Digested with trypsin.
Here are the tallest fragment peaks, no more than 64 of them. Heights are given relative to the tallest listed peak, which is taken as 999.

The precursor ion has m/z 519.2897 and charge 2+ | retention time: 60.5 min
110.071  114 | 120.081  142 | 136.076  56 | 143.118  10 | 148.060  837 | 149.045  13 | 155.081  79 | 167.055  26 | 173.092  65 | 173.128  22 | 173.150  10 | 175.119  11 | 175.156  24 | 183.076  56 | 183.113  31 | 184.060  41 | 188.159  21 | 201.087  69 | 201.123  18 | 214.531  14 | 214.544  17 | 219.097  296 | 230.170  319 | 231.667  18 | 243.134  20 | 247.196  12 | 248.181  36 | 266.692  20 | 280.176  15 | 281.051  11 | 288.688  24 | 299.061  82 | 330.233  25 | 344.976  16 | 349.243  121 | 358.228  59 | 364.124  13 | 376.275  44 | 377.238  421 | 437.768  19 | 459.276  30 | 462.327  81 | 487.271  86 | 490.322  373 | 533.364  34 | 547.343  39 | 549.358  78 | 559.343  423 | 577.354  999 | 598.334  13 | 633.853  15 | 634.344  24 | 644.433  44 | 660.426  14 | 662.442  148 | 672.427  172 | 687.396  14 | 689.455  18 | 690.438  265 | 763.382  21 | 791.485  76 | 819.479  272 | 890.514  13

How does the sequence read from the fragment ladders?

Taking the precursor at m/z 519.2897 with its charge of 2+, we get a neutral mass of 1036.565 Da.

Series: b; read from: N-terminus; start: a proton (1.007):
b1 377.238: +376.231 = F with the terminal +229.16
b2 490.322: +113.084 = L/I
b3 577.354: +87.032 = S
b4 690.438: +113.084 = L/I
b5 819.479: +129.041 = E
b6 890.514: +71.035 = A
From the last b ion to the whole peptide (MH+ - H2O): 129.05 = E

The matching sequence is [+229.1629]-FISIEAE, which has a calculated mass of 1036.564 Da. The mass differences alone cannot distinguish L from I.

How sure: confident, 99%
Assignments: 120.081 -> imm(F), 148.060 -> y1+, 173.128 -> int. IS-CO, 183.113 -> int. IS-H2O, 201.087 -> y2-H2O+, 201.123 -> int. IS, 219.097 -> y2+, 230.170 -> intact tag, 243.134 -> int. IE, 349.243 -> a1+, 377.238 -> b1+, 462.327 -> a2+, 490.322 -> b2+, 549.358 -> a3+, 559.343 -> b3-H2O+, 577.354 -> b3+, 662.442 -> a4+, 672.427 -> b4-H2O+, 690.438 -> b4+, 791.485 -> a5+, 819.479 -> b5+, 890.514 -> b6+